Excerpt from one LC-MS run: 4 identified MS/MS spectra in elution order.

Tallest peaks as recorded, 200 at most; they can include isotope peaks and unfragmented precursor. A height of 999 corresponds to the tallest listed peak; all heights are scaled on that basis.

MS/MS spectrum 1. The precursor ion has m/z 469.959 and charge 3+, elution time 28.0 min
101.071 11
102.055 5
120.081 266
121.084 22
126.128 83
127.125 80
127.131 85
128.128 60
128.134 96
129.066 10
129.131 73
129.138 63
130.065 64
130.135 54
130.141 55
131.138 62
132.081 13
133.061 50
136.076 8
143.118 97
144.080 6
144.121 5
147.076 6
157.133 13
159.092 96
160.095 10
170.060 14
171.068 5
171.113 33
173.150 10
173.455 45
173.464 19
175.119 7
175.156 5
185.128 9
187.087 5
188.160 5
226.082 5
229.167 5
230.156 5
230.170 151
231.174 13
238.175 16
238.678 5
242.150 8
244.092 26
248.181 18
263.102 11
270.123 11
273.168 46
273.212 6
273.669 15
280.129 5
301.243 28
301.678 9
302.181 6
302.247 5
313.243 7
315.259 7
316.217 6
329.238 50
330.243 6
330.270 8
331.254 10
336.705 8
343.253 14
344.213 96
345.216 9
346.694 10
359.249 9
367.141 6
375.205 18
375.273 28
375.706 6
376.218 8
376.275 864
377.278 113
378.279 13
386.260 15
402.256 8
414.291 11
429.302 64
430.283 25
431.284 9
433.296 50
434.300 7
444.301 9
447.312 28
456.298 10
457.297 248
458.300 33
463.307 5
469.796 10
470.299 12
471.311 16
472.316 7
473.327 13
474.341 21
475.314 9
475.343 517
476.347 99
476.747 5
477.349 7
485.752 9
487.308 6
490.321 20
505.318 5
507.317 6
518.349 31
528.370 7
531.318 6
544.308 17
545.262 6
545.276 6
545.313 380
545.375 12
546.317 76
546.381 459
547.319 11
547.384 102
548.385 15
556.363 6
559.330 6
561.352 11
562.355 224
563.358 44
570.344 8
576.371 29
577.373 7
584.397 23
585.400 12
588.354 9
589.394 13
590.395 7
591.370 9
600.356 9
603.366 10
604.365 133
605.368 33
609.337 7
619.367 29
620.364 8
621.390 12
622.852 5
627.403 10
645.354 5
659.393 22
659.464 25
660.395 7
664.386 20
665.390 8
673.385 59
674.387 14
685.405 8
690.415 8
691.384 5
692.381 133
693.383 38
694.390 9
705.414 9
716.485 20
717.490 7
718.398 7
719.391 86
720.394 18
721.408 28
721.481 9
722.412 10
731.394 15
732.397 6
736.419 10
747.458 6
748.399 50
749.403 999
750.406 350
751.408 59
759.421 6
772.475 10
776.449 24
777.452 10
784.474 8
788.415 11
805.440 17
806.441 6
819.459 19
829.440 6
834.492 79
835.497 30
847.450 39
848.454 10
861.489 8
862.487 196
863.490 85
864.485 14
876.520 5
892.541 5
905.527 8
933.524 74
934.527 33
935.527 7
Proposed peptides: {"(+229.16)-VTDFGLAVK(+229.16)": "99%"}
Modified residues: a TMT 6/10/11-plex tag on the N-terminus and a TMT 6/10/11-plex tag on K9 | Molecular formula: C60[13C]8H112N12[15N]2O17 | Backbone bonds with an ion: 8 of 8 | Residues the ladder does not order: none
Annotated peaks:
m/z 120.081: imm(F)
m/z 121.084: imm(F) isotope
m/z 126.128: reporter
m/z 127.125: reporter
m/z 127.131: reporter
m/z 128.128: reporter
m/z 128.134: reporter
m/z 129.131: reporter
m/z 129.138: reporter
m/z 130.135: reporter
m/z 130.141: reporter
m/z 131.138: reporter
m/z 143.118: int. GL-CO
m/z 144.121: int. GL-CO isotope
m/z 157.133: int. LA-CO
m/z 171.113: int. GL
m/z 185.128: int. LA
m/z 230.170: tag ion
m/z 231.174: tag ion isotope
m/z 238.175: y2 2+
m/z 238.678: y2 2+ isotope
m/z 242.150: int. GLA
m/z 263.102: int. DF
m/z 301.243: a1
m/z 302.247: a1 isotope
m/z 329.238: b1
m/z 330.243: b1 isotope
m/z 359.249: y1-NH3
m/z 376.275: y1
m/z 377.278: y1 isotope
m/z 378.279: y1 2nd isotope
m/z 430.283: b2
m/z 431.284: b2 isotope
m/z 475.343: y2
m/z 476.347: y2 isotope
m/z 477.349: y2 2nd isotope
m/z 528.370: y3-H2O
m/z 545.313: b3
m/z 546.317: b3 isotope
m/z 546.381: y3
m/z 547.319: b3 2nd isotope
m/z 547.384: y3 isotope
m/z 548.385: y3 2nd isotope
m/z 659.464: y4
m/z 664.386: a4
m/z 665.390: a4 isotope
m/z 692.381: b4
m/z 693.383: b4 isotope
m/z 694.390: b4 2nd isotope
m/z 716.485: y5
m/z 717.490: y5 isotope
m/z 721.408: a5
m/z 722.412: a5 isotope
m/z 731.394: b5-H2O
m/z 732.397: b5-H2O isotope
m/z 749.403: b5
m/z 750.406: b5 isotope
m/z 751.408: b5 2nd isotope
m/z 834.492: a6
m/z 835.497: a6 isotope
m/z 862.487: b6
m/z 863.490: b6 isotope
m/z 905.527: a7
m/z 933.524: b7
m/z 934.527: b7 isotope
m/z 935.527: b7 2nd isotope

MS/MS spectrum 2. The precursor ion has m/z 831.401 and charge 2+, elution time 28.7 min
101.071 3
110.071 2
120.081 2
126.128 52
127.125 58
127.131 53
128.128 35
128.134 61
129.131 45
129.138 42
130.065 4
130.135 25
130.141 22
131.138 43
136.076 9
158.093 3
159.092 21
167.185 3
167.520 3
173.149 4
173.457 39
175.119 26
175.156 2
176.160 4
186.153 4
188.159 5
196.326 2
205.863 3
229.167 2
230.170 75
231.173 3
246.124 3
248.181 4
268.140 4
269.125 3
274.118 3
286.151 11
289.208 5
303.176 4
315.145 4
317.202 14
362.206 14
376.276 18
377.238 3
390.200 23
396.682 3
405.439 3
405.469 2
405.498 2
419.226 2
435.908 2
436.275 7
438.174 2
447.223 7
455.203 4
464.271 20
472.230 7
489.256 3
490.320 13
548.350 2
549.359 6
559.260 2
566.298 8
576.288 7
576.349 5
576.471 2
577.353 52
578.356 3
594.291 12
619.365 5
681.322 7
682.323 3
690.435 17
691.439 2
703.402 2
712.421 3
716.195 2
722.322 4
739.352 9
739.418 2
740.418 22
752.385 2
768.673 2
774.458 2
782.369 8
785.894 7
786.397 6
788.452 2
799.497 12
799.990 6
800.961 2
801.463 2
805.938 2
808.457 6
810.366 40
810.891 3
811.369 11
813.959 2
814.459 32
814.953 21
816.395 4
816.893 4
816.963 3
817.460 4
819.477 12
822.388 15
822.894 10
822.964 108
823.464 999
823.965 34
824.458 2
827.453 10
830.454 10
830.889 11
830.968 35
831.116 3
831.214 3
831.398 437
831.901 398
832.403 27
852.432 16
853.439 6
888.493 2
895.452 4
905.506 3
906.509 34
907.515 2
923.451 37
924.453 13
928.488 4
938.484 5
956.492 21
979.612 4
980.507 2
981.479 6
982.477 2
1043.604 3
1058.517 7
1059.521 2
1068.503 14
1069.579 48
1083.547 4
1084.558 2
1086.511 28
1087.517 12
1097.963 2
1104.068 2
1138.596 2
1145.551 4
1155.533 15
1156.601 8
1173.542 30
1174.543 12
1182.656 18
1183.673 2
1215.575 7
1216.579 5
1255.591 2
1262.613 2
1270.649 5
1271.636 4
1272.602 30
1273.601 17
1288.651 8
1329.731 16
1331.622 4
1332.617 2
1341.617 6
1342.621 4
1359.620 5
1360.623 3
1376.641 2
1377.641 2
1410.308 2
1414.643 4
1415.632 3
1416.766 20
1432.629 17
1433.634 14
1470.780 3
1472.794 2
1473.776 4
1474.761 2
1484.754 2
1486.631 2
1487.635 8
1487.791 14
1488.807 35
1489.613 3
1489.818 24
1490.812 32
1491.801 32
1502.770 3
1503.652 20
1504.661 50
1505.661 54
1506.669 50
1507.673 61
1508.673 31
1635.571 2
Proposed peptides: {"(+229.16)-C(+57.02)GFSELYSWQR": "90%"}
Modified residues: a TMT 6/10/11-plex tag on the N-terminus and carbamidomethylation on C1 | Molecular formula: C72[13C]4H109N18[15N]O21S | Backbone bonds with an ion: 10 of 10 | Residues the ladder does not order: none
Annotated peaks:
m/z 101.071: imm(Q)
m/z 120.081: imm(F)
m/z 126.128: reporter
m/z 127.125: reporter
m/z 127.131: reporter
m/z 128.128: reporter
m/z 128.134: reporter
m/z 129.131: reporter
m/z 129.138: reporter
m/z 130.135: reporter
m/z 130.141: reporter
m/z 131.138: reporter
m/z 136.076: imm(Y)
m/z 158.093: y1-NH3
m/z 159.092: imm(W)
m/z 175.119: y1
m/z 230.170: tag ion
m/z 231.173: tag ion isotope
m/z 286.151: y2-NH3
m/z 303.176: y2
m/z 362.206: a1
m/z 390.200: b1
m/z 419.226: a2
m/z 447.223: b2
m/z 472.230: y3-NH3
m/z 489.256: y3
m/z 559.260: y4-NH3
m/z 566.298: a3
m/z 576.288: y4
m/z 594.291: b3
m/z 681.322: b4
m/z 682.323: b4 isotope
m/z 722.322: y5-NH3
m/z 739.352: y5
m/z 782.369: a5
m/z 810.366: b5
m/z 811.369: b5 isotope
m/z 822.388: precursor-H2O 2+
m/z 822.894: precursor-H2O 2+ isotope
m/z 831.398: precursor 2+
m/z 831.901: precursor 2+ isotope
m/z 832.403: precursor 2+ 2nd isotope
m/z 852.432: y6
m/z 853.439: y6 isotope
m/z 895.452: a6
m/z 923.451: b6
m/z 924.453: b6 isotope
m/z 981.479: y7
m/z 982.477: y7 isotope
m/z 1058.517: a7
m/z 1059.521: a7 isotope
m/z 1068.503: y8
m/z 1086.511: b7
m/z 1087.517: b7 isotope
m/z 1145.551: a8
m/z 1155.533: b8-H2O
m/z 1173.542: b8
m/z 1174.543: b8 isotope
m/z 1215.575: y9
m/z 1216.579: y9 isotope
m/z 1272.602: y10
m/z 1273.601: y10 isotope
m/z 1331.622: a9
m/z 1332.617: a9 isotope
m/z 1341.617: b9-H2O
m/z 1342.621: b9-H2O isotope
m/z 1359.620: b9
m/z 1360.623: b9 isotope

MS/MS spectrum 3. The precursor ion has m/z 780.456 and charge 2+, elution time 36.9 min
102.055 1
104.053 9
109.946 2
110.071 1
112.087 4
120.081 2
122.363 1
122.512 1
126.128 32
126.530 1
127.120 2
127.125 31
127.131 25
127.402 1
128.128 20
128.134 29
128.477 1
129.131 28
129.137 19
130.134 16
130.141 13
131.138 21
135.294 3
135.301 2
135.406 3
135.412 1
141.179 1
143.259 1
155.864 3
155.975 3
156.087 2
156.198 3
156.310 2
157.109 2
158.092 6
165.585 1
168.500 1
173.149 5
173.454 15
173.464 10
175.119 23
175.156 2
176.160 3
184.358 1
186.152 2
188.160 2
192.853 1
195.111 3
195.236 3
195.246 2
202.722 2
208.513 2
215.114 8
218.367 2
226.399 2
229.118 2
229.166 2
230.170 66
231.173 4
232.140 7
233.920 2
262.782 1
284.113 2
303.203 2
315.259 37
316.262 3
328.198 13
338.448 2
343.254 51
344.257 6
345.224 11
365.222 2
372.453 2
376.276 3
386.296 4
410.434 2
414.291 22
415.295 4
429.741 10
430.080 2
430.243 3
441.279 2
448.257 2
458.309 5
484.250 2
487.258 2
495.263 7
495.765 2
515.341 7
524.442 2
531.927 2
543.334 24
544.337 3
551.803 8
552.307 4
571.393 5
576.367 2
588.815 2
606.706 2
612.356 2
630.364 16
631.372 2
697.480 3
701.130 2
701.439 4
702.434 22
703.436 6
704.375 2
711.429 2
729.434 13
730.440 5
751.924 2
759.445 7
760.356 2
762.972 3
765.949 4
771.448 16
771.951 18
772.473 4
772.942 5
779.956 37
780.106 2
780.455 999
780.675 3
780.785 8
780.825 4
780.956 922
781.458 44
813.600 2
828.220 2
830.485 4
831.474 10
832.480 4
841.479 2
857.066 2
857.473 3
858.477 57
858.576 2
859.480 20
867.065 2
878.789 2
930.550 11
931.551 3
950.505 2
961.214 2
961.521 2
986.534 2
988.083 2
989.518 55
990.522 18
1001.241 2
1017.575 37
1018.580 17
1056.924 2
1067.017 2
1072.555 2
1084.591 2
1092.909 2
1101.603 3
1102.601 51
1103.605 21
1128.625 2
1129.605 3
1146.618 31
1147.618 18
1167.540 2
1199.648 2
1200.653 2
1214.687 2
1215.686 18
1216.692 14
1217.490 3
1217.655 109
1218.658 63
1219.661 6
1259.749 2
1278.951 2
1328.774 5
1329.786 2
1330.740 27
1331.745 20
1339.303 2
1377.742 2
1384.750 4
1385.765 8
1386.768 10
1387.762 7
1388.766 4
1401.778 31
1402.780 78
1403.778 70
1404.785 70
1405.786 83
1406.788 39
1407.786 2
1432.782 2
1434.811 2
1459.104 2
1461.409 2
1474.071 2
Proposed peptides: {"(+229.16)-IAESVEMLILGR": "99%"}
Modified residues: a TMT 6/10/11-plex tag on the N-terminus | Molecular formula: C66[13C]4H123N16[15N]O20S | Backbone bonds with an ion: 11 of 11 | Residues the ladder does not order: none
Annotated peaks:
m/z 102.055: imm(E)
m/z 104.053: imm(M)
m/z 112.087: imm(R-NH3)
m/z 126.128: reporter
m/z 127.120: reporter
m/z 127.125: reporter
m/z 127.131: reporter
m/z 128.128: reporter
m/z 128.134: reporter
m/z 129.131: reporter
m/z 129.137: reporter
m/z 130.134: reporter
m/z 130.141: reporter
m/z 131.138: reporter
m/z 157.109: y1-H2O
m/z 158.092: y1-NH3
m/z 175.119: y1
m/z 215.114: y2-NH3
m/z 229.118: int. VE
m/z 230.170: tag ion
m/z 231.173: tag ion isotope
m/z 232.140: y2
m/z 315.259: a1
m/z 316.262: a1 isotope
m/z 328.198: y3-NH3
m/z 343.254: b1
m/z 344.257: b1 isotope
m/z 345.224: y3
m/z 386.296: a2
m/z 414.291: b2
m/z 415.295: b2 isotope
m/z 441.279: y4-NH3
m/z 458.309: y4
m/z 487.258: int. EMLI
m/z 515.341: a3
m/z 543.334: b3
m/z 544.337: b3 isotope
m/z 571.393: y5
m/z 612.356: b4-H2O
m/z 630.364: b4
m/z 631.372: b4 isotope
m/z 701.439: a5
m/z 702.434: y6
m/z 703.436: y6 isotope
m/z 711.429: b5-H2O
m/z 729.434: b5
m/z 730.440: b5 isotope
m/z 771.448: precursor-H2O 2+
m/z 771.951: precursor-H2O 2+ isotope
m/z 780.455: precursor 2+
m/z 830.485: a6
m/z 831.474: y7
m/z 832.480: y7 isotope
m/z 858.477: b6
m/z 859.480: b6 isotope
m/z 930.550: y8
m/z 931.551: y8 isotope
m/z 961.521: a7
m/z 989.518: b7
m/z 990.522: b7 isotope
m/z 1017.575: y9
m/z 1018.580: y9 isotope
m/z 1084.591: b8-H2O
m/z 1102.601: b8
m/z 1103.605: b8 isotope
m/z 1146.618: y10
m/z 1147.618: y10 isotope
m/z 1199.648: y11-H2O
m/z 1200.653: y11-H2O isotope
m/z 1215.686: b9
m/z 1216.692: b9 isotope
m/z 1217.655: y11
m/z 1218.658: y11 isotope
m/z 1219.661: y11 2nd isotope
m/z 1328.774: b10
m/z 1329.786: b10 isotope

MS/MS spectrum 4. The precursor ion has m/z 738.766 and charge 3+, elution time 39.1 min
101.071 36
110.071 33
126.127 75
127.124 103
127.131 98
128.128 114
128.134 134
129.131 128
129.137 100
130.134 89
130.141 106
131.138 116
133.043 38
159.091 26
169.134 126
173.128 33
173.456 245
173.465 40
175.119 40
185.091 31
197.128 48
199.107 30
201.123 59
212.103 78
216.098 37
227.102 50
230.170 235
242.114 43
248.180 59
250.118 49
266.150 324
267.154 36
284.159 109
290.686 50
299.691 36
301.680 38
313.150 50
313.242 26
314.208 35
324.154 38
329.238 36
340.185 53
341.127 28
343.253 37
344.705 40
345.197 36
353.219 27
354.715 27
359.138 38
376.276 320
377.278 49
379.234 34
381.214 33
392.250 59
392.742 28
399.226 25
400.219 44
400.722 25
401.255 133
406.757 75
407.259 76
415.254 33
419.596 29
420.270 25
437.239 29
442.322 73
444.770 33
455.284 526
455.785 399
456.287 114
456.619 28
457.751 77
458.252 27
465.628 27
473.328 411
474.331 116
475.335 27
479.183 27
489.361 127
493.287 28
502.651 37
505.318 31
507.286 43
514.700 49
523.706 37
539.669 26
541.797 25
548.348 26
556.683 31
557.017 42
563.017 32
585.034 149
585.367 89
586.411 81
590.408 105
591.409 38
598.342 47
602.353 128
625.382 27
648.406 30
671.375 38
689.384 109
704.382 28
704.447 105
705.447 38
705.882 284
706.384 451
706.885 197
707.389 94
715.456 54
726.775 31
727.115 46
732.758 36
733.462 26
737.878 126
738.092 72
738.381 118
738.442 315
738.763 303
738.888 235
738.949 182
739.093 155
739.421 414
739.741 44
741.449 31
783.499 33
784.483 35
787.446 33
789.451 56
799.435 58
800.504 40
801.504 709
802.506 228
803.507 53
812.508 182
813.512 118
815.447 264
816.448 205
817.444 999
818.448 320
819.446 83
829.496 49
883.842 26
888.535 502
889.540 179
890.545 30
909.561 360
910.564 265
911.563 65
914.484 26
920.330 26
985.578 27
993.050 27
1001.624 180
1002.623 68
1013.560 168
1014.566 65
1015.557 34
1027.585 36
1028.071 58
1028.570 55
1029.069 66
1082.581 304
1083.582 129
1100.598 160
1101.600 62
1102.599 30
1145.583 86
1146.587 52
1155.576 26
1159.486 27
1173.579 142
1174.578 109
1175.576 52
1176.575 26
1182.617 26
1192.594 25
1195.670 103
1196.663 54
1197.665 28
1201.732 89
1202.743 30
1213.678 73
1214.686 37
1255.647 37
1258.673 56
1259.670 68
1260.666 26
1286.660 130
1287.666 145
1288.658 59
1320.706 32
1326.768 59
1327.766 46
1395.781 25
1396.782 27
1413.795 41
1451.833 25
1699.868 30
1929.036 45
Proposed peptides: {"(+229.16)-VLC(+57.02)SQPVSILSPNTLK(+229.16)": "90%"}
Modified residues: a TMT 6/10/11-plex tag on the N-terminus, carbamidomethylation on C3 and a TMT 6/10/11-plex tag on K16 | Molecular formula: C93[13C]8H174N22[15N]2O28S | Backbone bonds with an ion: 14 of 15 | Residues the ladder does not order: P6-V7
Annotated peaks:
m/z 101.071: imm(Q)
m/z 126.127: reporter
m/z 127.124: reporter
m/z 127.131: reporter
m/z 128.128: reporter
m/z 128.134: reporter
m/z 129.131: reporter
m/z 129.137: reporter
m/z 130.134: reporter
m/z 130.141: reporter
m/z 131.138: reporter
m/z 133.043: imm(C(cam))
m/z 169.134: int. PV-CO
m/z 173.128: int. SI-CO
m/z 185.091: int. SP
m/z 197.128: int. PV
m/z 201.123: int. SI
m/z 212.103: int. PN
m/z 216.098: int. SQ
m/z 230.170: tag ion
m/z 266.150: int. PVS-H2O
m/z 267.154: int. PVS-H2O isotope
m/z 284.159: int. PVS
m/z 313.150: int. SQP
m/z 314.208: int. SIL
m/z 329.238: b1
m/z 376.276: y1
m/z 377.278: y1 isotope
m/z 392.250: y5-H2O 2+
m/z 392.742: y5-NH3 2+
m/z 401.255: y5 2+
m/z 442.322: b2
m/z 444.770: y6 2+
m/z 489.361: y2
m/z 590.408: y3
m/z 591.409: y3 isotope
m/z 602.353: b3
m/z 671.375: b4-H2O
m/z 689.384: b4
m/z 704.447: y4
m/z 705.447: y4 isotope
m/z 783.499: y5-H2O
m/z 784.483: y5-NH3
m/z 789.451: a5
m/z 799.435: b5-H2O
m/z 801.504: y5
m/z 802.506: y5 isotope
m/z 803.507: y5 2nd isotope
m/z 817.444: b5
m/z 818.448: b5 isotope
m/z 819.446: b5 2nd isotope
m/z 888.535: y6
m/z 889.540: y6 isotope
m/z 890.545: y6 2nd isotope
m/z 1001.624: y7
m/z 1002.623: y7 isotope
m/z 1013.560: b7
m/z 1014.566: b7 isotope
m/z 1082.581: b8-H2O
m/z 1083.582: b8-H2O isotope
m/z 1100.598: b8
m/z 1101.600: b8 isotope
m/z 1102.599: b8 2nd isotope
m/z 1195.670: b9-H2O
m/z 1196.663: b9-H2O isotope
m/z 1197.665: b9-H2O 2nd isotope
m/z 1201.732: y9
m/z 1202.743: y9 isotope
m/z 1213.678: b9
m/z 1214.686: b9 isotope
m/z 1326.768: b10
m/z 1327.766: b10 isotope
m/z 1395.781: b11-H2O
m/z 1396.782: b11-NH3
m/z 1413.795: b11

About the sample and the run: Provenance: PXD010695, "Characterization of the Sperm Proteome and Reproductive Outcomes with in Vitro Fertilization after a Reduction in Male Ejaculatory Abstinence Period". Organism: Homo sapiens. The study asks why semen from a short ejaculatory abstinence gives better sperm quality and IVF outcomes. Normal men gave a semen sample after 3–7 days of abstinence and a second one after 1–3 hours, and sperm proteomes and protein lysine modifications were compared between the two abstinence periods. The sample: material: sperm from semen; clinical group: normal. The proteins were cleaved with trypsin. These are HCD spectra acquired on Orbitrap Fusion.